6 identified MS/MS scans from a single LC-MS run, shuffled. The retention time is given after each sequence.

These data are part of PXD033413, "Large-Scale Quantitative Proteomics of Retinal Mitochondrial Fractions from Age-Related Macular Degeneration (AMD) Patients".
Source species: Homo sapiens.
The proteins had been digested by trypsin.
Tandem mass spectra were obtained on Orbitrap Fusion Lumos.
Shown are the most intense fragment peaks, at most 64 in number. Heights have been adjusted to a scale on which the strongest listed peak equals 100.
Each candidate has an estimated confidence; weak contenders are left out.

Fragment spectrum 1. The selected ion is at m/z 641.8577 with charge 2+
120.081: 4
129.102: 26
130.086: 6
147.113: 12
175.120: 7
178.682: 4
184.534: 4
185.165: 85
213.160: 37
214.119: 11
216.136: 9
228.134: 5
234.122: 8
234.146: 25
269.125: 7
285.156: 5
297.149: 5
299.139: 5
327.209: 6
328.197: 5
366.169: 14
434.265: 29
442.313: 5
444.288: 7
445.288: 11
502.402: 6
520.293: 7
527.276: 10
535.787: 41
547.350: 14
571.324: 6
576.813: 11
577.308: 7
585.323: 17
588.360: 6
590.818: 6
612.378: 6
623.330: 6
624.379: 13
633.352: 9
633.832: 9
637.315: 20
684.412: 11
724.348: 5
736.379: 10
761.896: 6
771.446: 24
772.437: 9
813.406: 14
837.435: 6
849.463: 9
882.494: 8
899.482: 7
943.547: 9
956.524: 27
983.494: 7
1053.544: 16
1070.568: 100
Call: LVNGQSHISLSK [0.99]
Explained peaks:
120.081: 4 <unknown>
129.102: 26 <y(1)-H2O>
130.086: 6 <y(1)-NH3>
147.113: 12 <y(1)>
175.120: 7 <unknown>
178.682: 4 <unknown>
184.534: 4 <unknown>
185.165: 85 <a(2)>
213.160: 37 <b(2)>
214.119: 11 <int(VN)>
216.136: 9 <y(2)-H2O>
228.134: 5 <unknown>
234.122: 8 <unknown>
234.146: 25 <y(2)>
269.125: 7 <unknown>
285.156: 5 <unknown>
297.149: 5 <unknown>
299.139: 5 <unknown>
327.209: 6 <b(3)>
328.197: 5 <unknown>
366.169: 14 <unknown>
434.265: 29 <y(4)>
442.313: 5 <unknown>
444.288: 7 <unknown>
445.288: 11 <unknown>
502.402: 6 <unknown>
520.293: 7 <unknown>
527.276: 10 <y(10)-NH3^2>
535.787: 41 <y(10)^2>
547.350: 14 <y(5)>
571.324: 6 <unknown>
576.813: 11 <y(11)-NH3^2>
577.308: 7 <unknown>
585.323: 17 <y(11)^2>
588.360: 6 <unknown>
590.818: 6 <unknown>
612.378: 6 <unknown>
623.330: 6 <unknown>
624.379: 13 <unknown>
633.352: 9 <parent-NH3^2>
633.832: 9 <unknown>
637.315: 20 <unknown>
684.412: 11 <y(6)>
724.348: 5 <unknown>
736.379: 10 <b(7)>
761.896: 6 <unknown>
771.446: 24 <y(7)>
772.437: 9 <unknown>
813.406: 14 <unknown>
837.435: 6 <unknown>
849.463: 9 <b(8)>
882.494: 8 <unknown>
899.482: 7 <unknown>
943.547: 9 <unknown>
956.524: 27 <y(9)>
983.494: 7 <unknown>
1053.544: 16 <y(10)-NH3>
1070.568: 100 <y(10)>
Eluted at 28.0 min

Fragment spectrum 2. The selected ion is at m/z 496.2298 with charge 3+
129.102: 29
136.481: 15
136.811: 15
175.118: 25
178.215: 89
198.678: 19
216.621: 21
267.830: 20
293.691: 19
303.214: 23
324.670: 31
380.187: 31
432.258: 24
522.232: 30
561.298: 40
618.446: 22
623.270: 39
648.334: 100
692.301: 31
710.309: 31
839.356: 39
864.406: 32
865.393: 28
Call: SRDYTSESEEKR [0.99]
Explained peaks:
129.102: 29 <unknown>
136.481: 15 <unknown>
136.811: 15 <unknown>
175.118: 25 <y(1)>
178.215: 89 <unknown>
198.678: 19 <unknown>
216.621: 21 <unknown>
267.830: 20 <unknown>
293.691: 19 <unknown>
303.214: 23 <y(2)>
324.670: 31 <y(5)^2>
380.187: 31 <y(6)-H2O^2>
432.258: 24 <y(3)>
522.232: 30 <b(4)>
561.298: 40 <y(4)>
618.446: 22 <unknown>
623.270: 39 <b(5)>
648.334: 100 <y(5)>
692.301: 31 <b(6)-H2O>
710.309: 31 <b(6)>
839.356: 39 <b(7)>
864.406: 32 <y(7)>
865.393: 28 <unknown>
Eluted at 18.2 min

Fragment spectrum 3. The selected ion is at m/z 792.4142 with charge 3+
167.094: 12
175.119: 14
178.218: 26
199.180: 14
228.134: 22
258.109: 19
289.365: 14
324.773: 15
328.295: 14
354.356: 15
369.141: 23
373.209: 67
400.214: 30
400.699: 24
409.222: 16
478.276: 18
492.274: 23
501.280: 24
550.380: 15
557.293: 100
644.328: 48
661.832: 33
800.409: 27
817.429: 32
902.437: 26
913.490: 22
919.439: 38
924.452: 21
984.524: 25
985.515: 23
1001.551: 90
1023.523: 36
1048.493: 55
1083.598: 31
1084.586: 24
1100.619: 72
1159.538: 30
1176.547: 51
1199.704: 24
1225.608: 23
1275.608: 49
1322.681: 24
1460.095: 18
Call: QVIHPNQIAVVQEQFSPSPEK [0.99]
Explained peaks:
167.094: 12 <unknown>
175.119: 14 <unknown>
178.218: 26 <unknown>
199.180: 14 <unknown>
228.134: 22 <b(2)>
258.109: 19 <int(QE)>
289.365: 14 <unknown>
324.773: 15 <unknown>
328.295: 14 <unknown>
354.356: 15 <unknown>
369.141: 23 <unknown>
373.209: 67 <y(3)>
400.214: 30 <b(7)-H2O^2>
400.699: 24 <b(7)-NH3^2>
409.222: 16 <b(7)^2>
478.276: 18 <b(4)>
492.274: 23 <b(9)-H2O^2>
501.280: 24 <b(9)^2>
550.380: 15 <unknown>
557.293: 100 <y(5)>
644.328: 48 <y(6)>
661.832: 33 <unknown>
800.409: 27 <b(7)-NH3>
817.429: 32 <b(7)>
902.437: 26 <y(8)-NH3>
913.490: 22 <b(8)-NH3>
919.439: 38 <y(8)>
924.452: 21 <unknown>
984.524: 25 <b(9)-NH3>
985.515: 23 <unknown>
1001.551: 90 <b(9)>
1023.523: 36 <unknown>
1048.493: 55 <y(9)>
1083.598: 31 <b(10)-NH3>
1084.586: 24 <unknown>
1100.619: 72 <b(10)>
1159.538: 30 <y(10)-NH3>
1176.547: 51 <y(10)>
1199.704: 24 <b(11)>
1225.608: 23 <unknown>
1275.608: 49 <y(11)>
1322.681: 24 <unknown>
1460.095: 18 <unknown>
Eluted at 70.6 min

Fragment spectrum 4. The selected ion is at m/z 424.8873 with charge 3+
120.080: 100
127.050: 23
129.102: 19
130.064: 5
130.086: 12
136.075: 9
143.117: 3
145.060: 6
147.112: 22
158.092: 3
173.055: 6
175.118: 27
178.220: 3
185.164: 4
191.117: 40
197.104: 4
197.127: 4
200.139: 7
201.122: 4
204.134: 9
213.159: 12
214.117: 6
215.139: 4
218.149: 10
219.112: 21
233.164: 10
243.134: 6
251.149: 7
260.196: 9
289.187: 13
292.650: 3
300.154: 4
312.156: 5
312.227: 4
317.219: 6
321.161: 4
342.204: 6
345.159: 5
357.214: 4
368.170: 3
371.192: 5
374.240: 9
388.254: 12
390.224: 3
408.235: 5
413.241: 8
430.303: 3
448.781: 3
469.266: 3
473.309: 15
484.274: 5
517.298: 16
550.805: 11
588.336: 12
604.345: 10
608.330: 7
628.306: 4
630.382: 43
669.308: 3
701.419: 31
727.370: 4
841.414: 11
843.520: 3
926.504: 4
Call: GDGRPWMVNIK [0.99]
Explained peaks:
120.080: 100 <unknown>
127.050: 23 <unknown>
129.102: 19 <y(1)-H2O>
130.064: 5 <unknown>
130.086: 12 <y(1)-NH3>
136.075: 9 <unknown>
143.117: 3 <unknown>
145.060: 6 <a(2)>
147.112: 22 <y(1)>
158.092: 3 <unknown>
173.055: 6 <b(2)>
175.118: 27 <unknown>
178.220: 3 <unknown>
185.164: 4 <unknown>
191.117: 40 <unknown>
197.104: 4 <unknown>
197.127: 4 <unknown>
200.139: 7 <unknown>
201.122: 4 <unknown>
204.134: 9 <unknown>
213.159: 12 <unknown>
214.117: 6 <unknown>
215.139: 4 <unknown>
218.149: 10 <unknown>
219.112: 21 <unknown>
233.164: 10 <unknown>
243.134: 6 <unknown>
251.149: 7 <unknown>
260.196: 9 <y(2)>
289.187: 13 <unknown>
292.650: 3 <unknown>
300.154: 4 <unknown>
312.156: 5 <unknown>
312.227: 4 <unknown>
317.219: 6 <unknown>
321.161: 4 <unknown>
342.204: 6 <unknown>
345.159: 5 <unknown>
357.214: 4 <y(3)-NH3>
368.170: 3 <b(4)-H2O>
371.192: 5 <unknown>
374.240: 9 <y(3)>
388.254: 12 <unknown>
390.224: 3 <unknown>
408.235: 5 <unknown>
413.241: 8 <unknown>
430.303: 3 <unknown>
448.781: 3 <unknown>
469.266: 3 <unknown>
473.309: 15 <y(4)>
484.274: 5 <unknown>
517.298: 16 <unknown>
550.805: 11 <y(9)^2>
588.336: 12 <unknown>
604.345: 10 <y(5)>
608.330: 7 <unknown>
628.306: 4 <unknown>
630.382: 43 <unknown>
669.308: 3 <b(6)>
701.419: 31 <unknown>
727.370: 4 <unknown>
841.414: 11 <unknown>
843.520: 3 <unknown>
926.504: 4 <unknown>
Eluted at 52.7 min

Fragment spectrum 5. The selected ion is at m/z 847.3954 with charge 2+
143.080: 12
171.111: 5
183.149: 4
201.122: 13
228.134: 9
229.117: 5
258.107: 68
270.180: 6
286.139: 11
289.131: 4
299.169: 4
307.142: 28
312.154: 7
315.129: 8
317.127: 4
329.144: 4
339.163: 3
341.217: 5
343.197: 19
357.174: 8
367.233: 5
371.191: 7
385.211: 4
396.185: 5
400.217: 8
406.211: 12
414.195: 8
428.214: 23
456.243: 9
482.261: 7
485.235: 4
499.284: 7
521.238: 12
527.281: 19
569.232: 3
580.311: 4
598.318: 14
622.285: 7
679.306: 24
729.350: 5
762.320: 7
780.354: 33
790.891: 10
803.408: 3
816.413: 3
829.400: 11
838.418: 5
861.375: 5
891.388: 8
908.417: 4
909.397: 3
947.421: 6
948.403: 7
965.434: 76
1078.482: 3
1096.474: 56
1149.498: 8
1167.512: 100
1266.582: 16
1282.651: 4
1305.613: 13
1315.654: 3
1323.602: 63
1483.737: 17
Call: AADIGVAMGQTGTDVC[Carbamidomethyl]K [0.99]
Explained peaks:
143.080: 12 <b(2)>
171.111: 5 <int(IG)>
183.149: 4 <unknown>
201.122: 13 <int(DI-CO)>
228.134: 9 <int(GVA)>
229.117: 5 <int(DI)>
258.107: 68 <b(3)>
270.180: 6 <int(IGV)>
286.139: 11 <int(DIG)>
289.131: 4 <y(2)-H2O>
299.169: 4 <unknown>
307.142: 28 <y(2)>
312.154: 7 <unknown>
315.129: 8 <unknown>
317.127: 4 <int(MGQ)>
329.144: 4 <unknown>
339.163: 3 <unknown>
341.217: 5 <int(IGVA)>
343.197: 19 <a(4)>
357.174: 8 <int(ADIG)>
367.233: 5 <unknown>
371.191: 7 <b(4)>
385.211: 4 <unknown>
396.185: 5 <unknown>
400.217: 8 <a(5)>
406.211: 12 <y(3)>
414.195: 8 <unknown>
428.214: 23 <b(5)>
456.243: 9 <unknown>
482.261: 7 <unknown>
485.235: 4 <unknown>
499.284: 7 <a(6)>
521.238: 12 <y(4)>
527.281: 19 <b(6)>
569.232: 3 <unknown>
580.311: 4 <b(7)-H2O>
598.318: 14 <b(7)>
622.285: 7 <y(5)>
679.306: 24 <y(6)>
729.350: 5 <unknown>
762.320: 7 <unknown>
780.354: 33 <y(7)>
790.891: 10 <unknown>
803.408: 3 <unknown>
816.413: 3 <unknown>
829.400: 11 <unknown>
838.418: 5 <unknown>
861.375: 5 <unknown>
891.388: 8 <y(8)-NH3>
908.417: 4 <y(8)>
909.397: 3 <unknown>
947.421: 6 <y(9)-H2O>
948.403: 7 <y(9)-NH3>
965.434: 76 <y(9)>
1078.482: 3 <unknown>
1096.474: 56 <y(10)>
1149.498: 8 <y(11)-H2O>
1167.512: 100 <y(11)>
1266.582: 16 <y(12)>
1282.651: 4 <unknown>
1305.613: 13 <unknown>
1315.654: 3 <unknown>
1323.602: 63 <y(13)>
1483.737: 17 <unknown>
Eluted at 51.3 min

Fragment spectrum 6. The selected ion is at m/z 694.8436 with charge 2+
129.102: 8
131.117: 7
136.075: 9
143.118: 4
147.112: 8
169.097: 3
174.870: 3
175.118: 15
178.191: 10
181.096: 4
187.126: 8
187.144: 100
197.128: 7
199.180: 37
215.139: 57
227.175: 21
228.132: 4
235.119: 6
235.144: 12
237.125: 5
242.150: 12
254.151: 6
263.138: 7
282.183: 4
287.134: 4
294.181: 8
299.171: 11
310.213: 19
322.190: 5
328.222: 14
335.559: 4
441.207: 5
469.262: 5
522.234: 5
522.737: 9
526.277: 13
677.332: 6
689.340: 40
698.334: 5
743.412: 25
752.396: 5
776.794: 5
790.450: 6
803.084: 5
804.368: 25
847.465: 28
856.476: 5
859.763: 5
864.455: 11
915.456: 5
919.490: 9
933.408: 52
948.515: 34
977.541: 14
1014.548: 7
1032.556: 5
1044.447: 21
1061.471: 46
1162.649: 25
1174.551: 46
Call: TLLQEDYGFFR [0.99]
Explained peaks:
129.102: 8 <unknown>
131.117: 7 <unknown>
136.075: 9 <immonium Y>
143.118: 4 <unknown>
147.112: 8 <unknown>
169.097: 3 <unknown>
174.870: 3 <unknown>
175.118: 15 <y(1)>
178.191: 10 <unknown>
181.096: 4 <unknown>
187.126: 8 <unknown>
187.144: 100 <a(2)>
197.128: 7 <b(2)-H2O>
199.180: 37 <int(LL-CO)>
215.139: 57 <b(2)>
227.175: 21 <int(LL)>
228.132: 4 <unknown>
235.119: 6 <unknown>
235.144: 12 <unknown>
237.125: 5 <unknown>
242.150: 12 <int(LQ)>
254.151: 6 <unknown>
263.138: 7 <unknown>
282.183: 4 <unknown>
287.134: 4 <unknown>
294.181: 8 <unknown>
299.171: 11 <unknown>
310.213: 19 <b(3)-H2O>
322.190: 5 <y(2)>
328.222: 14 <b(3)>
335.559: 4 <unknown>
441.207: 5 <unknown>
469.262: 5 <unknown>
522.234: 5 <y(8)-H2O^2>
522.737: 9 <unknown>
526.277: 13 <y(4)>
677.332: 6 <unknown>
689.340: 40 <y(5)>
698.334: 5 <unknown>
743.412: 25 <unknown>
752.396: 5 <unknown>
776.794: 5 <unknown>
790.450: 6 <unknown>
803.084: 5 <unknown>
804.368: 25 <y(6)>
847.465: 28 <unknown>
856.476: 5 <unknown>
859.763: 5 <unknown>
864.455: 11 <unknown>
915.456: 5 <unknown>
919.490: 9 <unknown>
933.408: 52 <y(7)>
948.515: 34 <unknown>
977.541: 14 <unknown>
1014.548: 7 <unknown>
1032.556: 5 <unknown>
1044.447: 21 <y(8)-NH3>
1061.471: 46 <y(8)>
1162.649: 25 <unknown>
1174.551: 46 <y(9)>
Eluted at 103.6 min